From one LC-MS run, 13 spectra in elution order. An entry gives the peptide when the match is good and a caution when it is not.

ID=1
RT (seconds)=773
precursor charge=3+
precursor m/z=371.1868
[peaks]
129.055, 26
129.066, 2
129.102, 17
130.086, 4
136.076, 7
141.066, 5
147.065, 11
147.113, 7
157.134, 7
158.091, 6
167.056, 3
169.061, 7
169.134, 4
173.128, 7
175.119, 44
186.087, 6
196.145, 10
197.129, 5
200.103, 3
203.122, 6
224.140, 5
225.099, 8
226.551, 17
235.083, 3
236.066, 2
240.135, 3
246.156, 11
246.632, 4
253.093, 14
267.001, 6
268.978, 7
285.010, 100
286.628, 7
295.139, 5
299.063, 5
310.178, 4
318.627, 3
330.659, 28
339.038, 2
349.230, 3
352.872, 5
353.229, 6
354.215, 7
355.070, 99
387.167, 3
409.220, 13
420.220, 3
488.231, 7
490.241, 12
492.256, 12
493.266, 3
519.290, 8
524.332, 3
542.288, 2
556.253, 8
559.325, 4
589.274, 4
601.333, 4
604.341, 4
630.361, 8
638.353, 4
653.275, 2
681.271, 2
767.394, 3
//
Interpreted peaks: y(1) (147.113), y(2) (310.178), y(5) (638.353), y(6) (767.394), y(1)-H2O (129.102), y(1)-NH3 (130.086), a(2) (203.122), immonium Y (136.076)
Assignment: MVNEAEKYK
Probability correct: 0.90
Formula: C48H78N12O16S | Error: +0.6 ppm | Share of listed intensity explained: 8% | From protein: Transcriptional coregulator SSA1 (FOMPIDRAFT_1021155, S8ET35)

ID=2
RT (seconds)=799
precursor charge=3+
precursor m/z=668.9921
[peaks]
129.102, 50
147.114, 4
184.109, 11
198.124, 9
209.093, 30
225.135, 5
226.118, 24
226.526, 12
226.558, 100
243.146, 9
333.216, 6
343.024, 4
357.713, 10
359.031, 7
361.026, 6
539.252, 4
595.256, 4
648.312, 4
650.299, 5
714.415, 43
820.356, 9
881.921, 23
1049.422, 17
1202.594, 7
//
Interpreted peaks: y(1) (147.114), y(3) (333.216), y(7) (714.415), y(7)^2 (357.713), y(17)^2 (881.921), b(2) (243.146), y(1)-H2O (129.102), b(2)-H2O (225.135), b(2)-NH3 (226.118)
Assignment: NKPGKDYSGDNDPGVQSVK
Probability correct: 0.60

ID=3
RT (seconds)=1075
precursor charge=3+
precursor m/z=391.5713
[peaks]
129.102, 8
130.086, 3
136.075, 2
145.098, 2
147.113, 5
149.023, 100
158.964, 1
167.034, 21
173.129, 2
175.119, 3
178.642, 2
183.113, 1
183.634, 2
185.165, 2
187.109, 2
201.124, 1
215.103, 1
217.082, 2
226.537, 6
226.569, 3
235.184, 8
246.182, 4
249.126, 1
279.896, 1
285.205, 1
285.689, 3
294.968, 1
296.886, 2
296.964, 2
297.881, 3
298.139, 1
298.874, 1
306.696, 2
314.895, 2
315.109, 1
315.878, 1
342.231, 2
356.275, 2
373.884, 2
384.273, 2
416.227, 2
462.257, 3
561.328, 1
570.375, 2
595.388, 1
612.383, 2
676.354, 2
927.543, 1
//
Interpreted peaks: y(1) (147.113), y(2) (246.182), y(4) (462.257), y(5) (561.328), y(6) (676.354), b(2) (285.205), b(3) (384.273), b(5) (612.383), b(5)^2 (306.696), y(1)-H2O (129.102), y(1)-NH3 (130.086), b(3)-H2O^2 (183.634), a(3) (356.275)
Assignment: RKVIDVSEVK
Probability correct: 0.90
Formula: C51H93N15O16 | Error: -0.3 ppm | Share of listed intensity explained: 17% | From protein: RNA helicase (FOMPIDRAFT_1029640, S8E9E5)

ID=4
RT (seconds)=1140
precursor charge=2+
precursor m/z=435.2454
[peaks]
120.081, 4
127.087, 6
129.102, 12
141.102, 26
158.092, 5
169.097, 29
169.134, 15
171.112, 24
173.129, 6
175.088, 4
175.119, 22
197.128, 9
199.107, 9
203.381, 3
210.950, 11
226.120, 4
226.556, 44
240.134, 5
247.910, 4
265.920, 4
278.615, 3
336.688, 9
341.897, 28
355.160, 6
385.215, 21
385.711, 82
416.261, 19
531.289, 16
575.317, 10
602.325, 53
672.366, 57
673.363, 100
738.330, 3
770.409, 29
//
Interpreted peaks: y(1) (175.119), y(3) (416.261), y(4) (531.289), y(5) (602.325), y(6) (673.363), y(7) (770.409), y(7)^2 (385.711), b(2) (197.128), y(1)-NH3 (158.092), a(2) (169.134), int(PA-CO) (141.102), int(PA) (169.097), int(PAA) (240.134), int(PAAD) (355.160)
Assignment: VPAADLQR
Probability correct: 0.99
Formula: C37H64N12O12 | Error: -0.5 ppm | Share of listed intensity explained: 61%

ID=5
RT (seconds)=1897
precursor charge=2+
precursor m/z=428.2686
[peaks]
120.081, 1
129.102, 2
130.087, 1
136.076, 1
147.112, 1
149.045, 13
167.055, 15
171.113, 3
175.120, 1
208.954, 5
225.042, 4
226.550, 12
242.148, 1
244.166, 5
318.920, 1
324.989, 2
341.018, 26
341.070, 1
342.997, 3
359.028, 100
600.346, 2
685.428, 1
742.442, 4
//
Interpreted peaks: y(1) (147.112), y(2) (244.166), y(7) (685.428), y(8) (742.442), b(2) (171.113), b(3) (242.148), y(1)-H2O (129.102), y(1)-NH3 (130.087)
Assignment: IGAVSALPK
Probability correct: 0.90
Formula: C39H70N10O11 | Error: +0.1 ppm | Share of listed intensity explained: 9%

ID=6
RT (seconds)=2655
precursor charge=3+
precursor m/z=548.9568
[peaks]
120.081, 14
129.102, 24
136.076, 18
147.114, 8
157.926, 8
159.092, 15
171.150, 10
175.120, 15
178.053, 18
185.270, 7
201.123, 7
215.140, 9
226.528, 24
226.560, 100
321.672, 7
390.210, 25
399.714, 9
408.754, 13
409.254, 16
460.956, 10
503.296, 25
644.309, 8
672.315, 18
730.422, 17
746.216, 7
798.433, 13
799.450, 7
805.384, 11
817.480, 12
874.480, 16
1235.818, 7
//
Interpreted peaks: y(1) (175.120), y(3) (390.210), y(4) (503.296), y(7) (730.422), y(9) (874.480), b(6) (672.315), y(8)-H2O (799.450)
Assignment: DKEDLAVGSGGLISQR
Probability correct: 0.90
Formula: C68H117N21O26 | Error: +0.4 ppm | Share of listed intensity explained: 25% | From protein: Xylanolytic transcriptional activator regulatory domain-containing protein (FOMPIDRAFT_127432, S8F6I0)

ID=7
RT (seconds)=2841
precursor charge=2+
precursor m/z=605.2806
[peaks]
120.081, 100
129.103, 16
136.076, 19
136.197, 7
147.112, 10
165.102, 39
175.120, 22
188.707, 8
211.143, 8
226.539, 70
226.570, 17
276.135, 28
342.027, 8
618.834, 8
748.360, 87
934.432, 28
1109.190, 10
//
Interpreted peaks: y(1) (175.120), y(6) (748.360), y(8) (934.432), b(2) (276.135), immonium F (120.081)
Assignment: FQADPEAFER
Probability correct: 0.90
Formula: C54H76N14O18 | Error: +0.4 ppm | Share of listed intensity explained: 55% | From protein: Eukaryotic translation initiation factor 3 subunit C (NIP1, S8FND6)

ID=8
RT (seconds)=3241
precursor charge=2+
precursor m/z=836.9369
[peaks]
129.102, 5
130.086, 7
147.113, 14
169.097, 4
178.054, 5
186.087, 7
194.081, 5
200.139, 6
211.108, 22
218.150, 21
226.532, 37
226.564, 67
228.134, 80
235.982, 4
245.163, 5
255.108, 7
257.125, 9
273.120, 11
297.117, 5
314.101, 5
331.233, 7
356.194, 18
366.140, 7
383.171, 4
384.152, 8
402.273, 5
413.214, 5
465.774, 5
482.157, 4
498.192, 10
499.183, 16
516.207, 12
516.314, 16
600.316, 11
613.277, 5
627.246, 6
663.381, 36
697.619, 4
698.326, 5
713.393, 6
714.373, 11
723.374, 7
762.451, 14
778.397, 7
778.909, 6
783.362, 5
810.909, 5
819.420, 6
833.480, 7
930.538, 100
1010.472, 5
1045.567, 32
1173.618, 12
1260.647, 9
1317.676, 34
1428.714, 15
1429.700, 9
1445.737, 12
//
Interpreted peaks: y(1) (147.113), y(2) (218.150), y(3) (331.233), y(4) (402.273), y(5) (516.314), y(6) (663.381), y(7) (762.451), y(8) (833.480), y(9) (930.538), y(9)^2 (465.774), y(10) (1045.567), y(11) (1173.618), y(12) (1260.647), y(13) (1317.676), y(14) (1445.737), y(14)^2 (723.374), b(2) (228.134), b(3) (356.194), b(4) (413.214), y(1)-H2O (129.102), y(1)-NH3 (130.086), y(14)-NH3 (1428.714), y(14)-H2O^2 (714.373), y(15)-H2O^2 (778.397), b(2)-NH3 (211.108), a(2) (200.139), int(PA) (169.097), int(QG) (186.087), int(QGS-H2O) (255.108), int(QQ) (257.125), int(QGS) (273.120), int(PAVFNA) (600.316)
Assignment: VQQGSQDPAVFNALAK
Probability correct: 0.99
Formula: C73H117N21O24 | Error: +0.7 ppm | Share of listed intensity explained: 68%

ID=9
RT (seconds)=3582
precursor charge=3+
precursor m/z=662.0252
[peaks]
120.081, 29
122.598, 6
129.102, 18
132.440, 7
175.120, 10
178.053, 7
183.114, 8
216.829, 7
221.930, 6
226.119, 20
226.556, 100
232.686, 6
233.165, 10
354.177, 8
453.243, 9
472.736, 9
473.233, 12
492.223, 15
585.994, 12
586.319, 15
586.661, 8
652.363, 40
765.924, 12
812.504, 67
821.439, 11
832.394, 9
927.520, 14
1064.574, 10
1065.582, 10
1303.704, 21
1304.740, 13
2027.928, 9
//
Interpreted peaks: y(1) (175.120), y(8) (812.504), y(9) (927.520), y(10) (1064.574), y(13) (1303.704), y(13)^2 (652.363), y(16)^2 (765.924), y(17)-NH3^2 (821.439), int(PQGA) (354.177), int(PQGAV) (453.243), int(PAAHD) (492.223), y(10) iso1 (1065.582)
Assignment: LDPQGAVPAAHDPTGLIVGR
Probability correct: 0.90
Formula: C87H142N26O27 | Error: -0.0 ppm | Share of listed intensity explained: 42% | From protein: Uncharacterized protein (FOMPIDRAFT_130886, S8DUT2)

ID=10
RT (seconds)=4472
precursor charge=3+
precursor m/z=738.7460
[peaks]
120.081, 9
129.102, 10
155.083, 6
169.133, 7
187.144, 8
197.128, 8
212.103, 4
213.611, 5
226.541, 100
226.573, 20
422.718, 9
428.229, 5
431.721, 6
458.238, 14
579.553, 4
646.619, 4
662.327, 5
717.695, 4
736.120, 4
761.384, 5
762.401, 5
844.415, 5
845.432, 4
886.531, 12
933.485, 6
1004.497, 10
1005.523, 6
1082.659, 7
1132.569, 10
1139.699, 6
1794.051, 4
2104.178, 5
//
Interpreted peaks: y(9) (886.531), y(11) (1082.659), y(12) (1139.699), b(6) (662.327), b(7) (761.384), b(8)^2 (431.721), b(9) (933.485), b(10) (1004.497), b(12) (1132.569), y(1)-H2O (129.102), b(4)-H2O^2 (213.611), b(8)-H2O (844.415), b(8)-NH3 (845.432), b(8)-H2O^2 (422.718), b(9)-H2O^2 (458.238), immonium F (120.081)
Assignment: RGETAFVTAAAGPVGATVVQLAK
Probability correct: 0.90
Formula: C98H164N28O30 | Error: -0.3 ppm | Share of listed intensity explained: 39% | From protein: NAD-binding protein (FOMPIDRAFT_118521, S8E0G7)

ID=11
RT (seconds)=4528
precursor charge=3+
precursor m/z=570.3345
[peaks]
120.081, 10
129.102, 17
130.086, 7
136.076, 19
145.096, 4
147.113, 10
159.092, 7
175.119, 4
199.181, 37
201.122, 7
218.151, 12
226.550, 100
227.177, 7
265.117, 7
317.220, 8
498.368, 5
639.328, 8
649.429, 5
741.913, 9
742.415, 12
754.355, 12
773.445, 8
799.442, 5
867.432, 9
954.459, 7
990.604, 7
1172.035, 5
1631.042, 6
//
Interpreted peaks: y(1) (147.113), y(2) (218.151), y(3) (317.220), y(9) (990.604), y(13)^2 (741.913), b(2) (227.177), y(1)-H2O (129.102), y(1)-NH3 (130.086), y(2)-NH3 (201.122), a(2) (199.181), immonium F (120.081), immonium Y (136.076), y(13)^2 iso1 (742.415)
Assignment: IIYESLFKEGVLVAK
Probability correct: 0.90
Formula: C82H133N17O22 | Error: +0.3 ppm | Share of listed intensity explained: 46%

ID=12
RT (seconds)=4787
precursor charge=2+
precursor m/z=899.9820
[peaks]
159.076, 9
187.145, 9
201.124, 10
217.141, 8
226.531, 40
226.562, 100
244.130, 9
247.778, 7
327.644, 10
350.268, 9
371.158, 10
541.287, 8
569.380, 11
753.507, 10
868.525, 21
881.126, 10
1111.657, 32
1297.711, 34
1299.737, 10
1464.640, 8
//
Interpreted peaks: y(5) (569.380), y(7) (753.507), y(8) (868.525), y(11) (1111.657), y(13) (1297.711), b(2) (159.076), b(4)-H2O (371.158), int(GSV) (244.130)
Assignment: SAETLGEGSVDLAPILAR
Probability correct: 0.90
Formula: C77H131N21O28 | Error: +1.2 ppm | Share of listed intensity explained: 37% | From protein: Nucleoporin NUP188 (FOMPIDRAFT_137417, S8FRD8)

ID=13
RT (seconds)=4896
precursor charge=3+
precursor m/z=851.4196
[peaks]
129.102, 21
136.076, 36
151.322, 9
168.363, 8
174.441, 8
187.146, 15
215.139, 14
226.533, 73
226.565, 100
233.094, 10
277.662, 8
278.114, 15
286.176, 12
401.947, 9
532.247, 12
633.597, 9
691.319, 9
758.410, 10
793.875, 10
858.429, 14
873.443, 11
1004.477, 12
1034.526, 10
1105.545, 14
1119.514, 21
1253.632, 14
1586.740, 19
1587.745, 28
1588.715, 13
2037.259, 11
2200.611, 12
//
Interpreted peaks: y(4) (532.247), y(6) (758.410), y(7) (873.443), y(8) (1004.477), y(9) (1119.514), y(14) (1586.740), y(14)^2 (793.875), b(2) (278.114), immonium Y (136.076), y(14) iso1 (1587.745)
Assignment: YNSNLVFKPGEAIDMDLLNENR
Probability correct: 0.90
Formula: C111H174N30O37S | Error: -0.3 ppm | Share of listed intensity explained: 30%

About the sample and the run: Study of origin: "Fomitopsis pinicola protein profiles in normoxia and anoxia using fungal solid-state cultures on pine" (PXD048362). The sample was taken from Fomitopsis pinicola. Protease used: trypsin. Acquired on Orbitrap Exploris 480.